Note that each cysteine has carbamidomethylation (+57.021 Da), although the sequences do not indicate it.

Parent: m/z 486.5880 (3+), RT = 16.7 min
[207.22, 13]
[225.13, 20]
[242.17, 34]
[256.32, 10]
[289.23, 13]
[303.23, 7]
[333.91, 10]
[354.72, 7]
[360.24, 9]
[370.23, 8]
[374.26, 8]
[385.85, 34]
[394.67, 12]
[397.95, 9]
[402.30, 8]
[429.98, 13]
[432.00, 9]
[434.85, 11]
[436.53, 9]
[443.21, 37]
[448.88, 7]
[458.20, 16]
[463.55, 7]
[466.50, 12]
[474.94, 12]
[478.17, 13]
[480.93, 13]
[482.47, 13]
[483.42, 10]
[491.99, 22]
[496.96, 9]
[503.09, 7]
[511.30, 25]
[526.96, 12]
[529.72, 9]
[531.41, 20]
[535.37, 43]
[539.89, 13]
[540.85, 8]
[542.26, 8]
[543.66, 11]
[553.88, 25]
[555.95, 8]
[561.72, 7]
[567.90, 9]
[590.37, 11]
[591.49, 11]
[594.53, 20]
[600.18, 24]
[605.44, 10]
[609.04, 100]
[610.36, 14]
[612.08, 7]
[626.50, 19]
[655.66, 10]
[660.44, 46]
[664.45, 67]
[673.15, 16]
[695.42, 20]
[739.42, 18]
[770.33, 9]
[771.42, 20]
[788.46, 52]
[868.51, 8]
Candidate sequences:
1. LQFSNELDHAKR (0.99)
PTMs: none
Theoretical neutral mass: 1456.7423 Da
Matched intensity: 37%
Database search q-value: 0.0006
From protein: Myosin-2 (myo-2, P12845)
Organism: Caenorhabditis elegans
Residues the ladder does not order: K11-R12
Labelled peaks:
225.13 → b2-NH3
242.17 → b2
256.32 → y4^2
303.23 → y2
360.24 → b6^2
370.23 → y6^2
374.26 → y3
434.85 → y7^2
448.88 → y11^3
458.20 → b4-H2O
480.93 → prec-H2O^3
491.99 → y8^2
511.30 → y4
535.37 → y9^2
590.37 → b5
609.04 → y10^2
626.50 → y5
673.15 → y11^2
739.42 → y6
868.51 → y7

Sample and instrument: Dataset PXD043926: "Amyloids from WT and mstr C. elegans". Taxonomy: Caenorhabditis elegans. Sample details: strain: N2; genotype: wild type; material: whole worms; time: young adult; extract: amyloid enrichment (water-recovered, NaCl-precipitated insoluble fraction). Protein cleavage by trypsin. Instrument = Orbitrap Fusion Lumos; fragmentation = HCD. Fragment tolerance: 0.5 m/z.